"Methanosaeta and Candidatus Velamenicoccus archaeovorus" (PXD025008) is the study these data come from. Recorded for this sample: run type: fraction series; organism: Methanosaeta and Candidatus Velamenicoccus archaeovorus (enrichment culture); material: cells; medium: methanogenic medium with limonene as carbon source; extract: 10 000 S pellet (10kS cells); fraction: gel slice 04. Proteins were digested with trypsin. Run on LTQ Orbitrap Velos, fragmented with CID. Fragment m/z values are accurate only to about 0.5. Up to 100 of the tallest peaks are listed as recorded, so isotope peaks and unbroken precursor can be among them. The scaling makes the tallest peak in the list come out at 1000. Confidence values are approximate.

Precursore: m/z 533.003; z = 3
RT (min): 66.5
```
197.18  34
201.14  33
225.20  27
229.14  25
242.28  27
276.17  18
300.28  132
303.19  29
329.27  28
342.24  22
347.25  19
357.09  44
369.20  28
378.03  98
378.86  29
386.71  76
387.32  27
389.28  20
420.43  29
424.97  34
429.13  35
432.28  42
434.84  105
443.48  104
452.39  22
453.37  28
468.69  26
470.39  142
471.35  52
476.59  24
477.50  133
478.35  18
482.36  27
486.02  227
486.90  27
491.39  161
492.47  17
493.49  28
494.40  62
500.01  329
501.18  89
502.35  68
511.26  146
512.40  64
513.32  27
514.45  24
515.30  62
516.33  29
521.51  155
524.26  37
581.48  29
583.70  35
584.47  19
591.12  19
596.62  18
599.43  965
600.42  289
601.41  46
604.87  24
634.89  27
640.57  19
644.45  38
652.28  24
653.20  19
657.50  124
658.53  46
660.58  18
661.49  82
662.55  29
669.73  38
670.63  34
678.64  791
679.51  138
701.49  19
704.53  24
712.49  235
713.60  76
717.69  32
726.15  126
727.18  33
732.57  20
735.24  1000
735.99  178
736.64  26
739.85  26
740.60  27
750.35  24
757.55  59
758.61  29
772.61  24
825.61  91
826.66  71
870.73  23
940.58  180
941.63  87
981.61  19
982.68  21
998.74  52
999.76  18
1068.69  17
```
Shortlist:
1. KISSIKDLLPLLEK (confidence 99%)
Mods: none
Theoretical neutral mass: 1595.9862 Da
Matched intensity: 59%
Bonds covered: 10 of 13
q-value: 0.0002
Order not shown by the fragments: S4-I5, P10-L11, E13-K14
Peak assignments:
276.17	y2 +EK
389.28	y3 +L
599.43	y5 +PL
300.28	y5++
712.49	y6 +L
825.61	y7 +L
940.58	y8 +D
1068.69	y9 +K
678.64	y12++ +SSI
735.24	y13++ +I
242.28	b2 +KI
329.27	b3 +S
657.50	b6 +SIK
772.61	b7 +D
443.48	b8++ +L
998.74	b9 +L
500.01	b9++
661.49	b12++ +PLL
225.20	b2-NH3
378.03	b7-H2O++
726.15	b13++ or y13-H2O++
600.42	y5 13C
658.53	b6 13C
713.60	y6 13C
941.63	y8 13C
999.76	b9 13C